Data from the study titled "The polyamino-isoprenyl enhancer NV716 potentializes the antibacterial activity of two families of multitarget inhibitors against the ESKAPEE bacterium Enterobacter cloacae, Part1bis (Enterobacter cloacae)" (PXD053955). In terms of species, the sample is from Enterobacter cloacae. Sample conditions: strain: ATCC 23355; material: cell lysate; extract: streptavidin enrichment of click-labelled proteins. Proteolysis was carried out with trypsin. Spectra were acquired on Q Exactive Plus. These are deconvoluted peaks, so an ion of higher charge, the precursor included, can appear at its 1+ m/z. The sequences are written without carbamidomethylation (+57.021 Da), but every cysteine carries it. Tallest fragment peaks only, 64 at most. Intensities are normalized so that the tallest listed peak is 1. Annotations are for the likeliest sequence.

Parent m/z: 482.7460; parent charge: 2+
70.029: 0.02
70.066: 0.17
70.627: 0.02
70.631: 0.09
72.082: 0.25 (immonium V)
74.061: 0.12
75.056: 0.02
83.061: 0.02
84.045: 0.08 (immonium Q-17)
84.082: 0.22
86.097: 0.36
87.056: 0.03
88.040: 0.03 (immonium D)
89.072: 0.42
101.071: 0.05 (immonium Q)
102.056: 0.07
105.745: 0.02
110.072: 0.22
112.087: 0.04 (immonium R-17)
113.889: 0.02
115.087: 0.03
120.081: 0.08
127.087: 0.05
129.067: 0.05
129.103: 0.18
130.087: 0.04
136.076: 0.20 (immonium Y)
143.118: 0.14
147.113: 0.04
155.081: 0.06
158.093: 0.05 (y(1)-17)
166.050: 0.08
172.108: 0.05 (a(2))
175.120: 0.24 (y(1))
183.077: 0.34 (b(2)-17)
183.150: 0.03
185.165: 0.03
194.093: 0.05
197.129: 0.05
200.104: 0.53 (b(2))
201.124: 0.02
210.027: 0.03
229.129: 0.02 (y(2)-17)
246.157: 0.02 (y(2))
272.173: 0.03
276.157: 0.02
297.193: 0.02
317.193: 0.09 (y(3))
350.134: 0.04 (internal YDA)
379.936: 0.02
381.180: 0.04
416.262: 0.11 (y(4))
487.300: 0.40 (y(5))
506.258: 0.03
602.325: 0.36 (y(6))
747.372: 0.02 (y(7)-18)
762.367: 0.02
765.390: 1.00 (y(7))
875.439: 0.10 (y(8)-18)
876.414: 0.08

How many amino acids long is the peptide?
9 residues in total.

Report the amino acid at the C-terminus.
R (arginine).

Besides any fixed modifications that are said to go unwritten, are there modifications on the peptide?
No, there is none to report.

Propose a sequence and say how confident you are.
AQYDAVAAR (confident, 99%)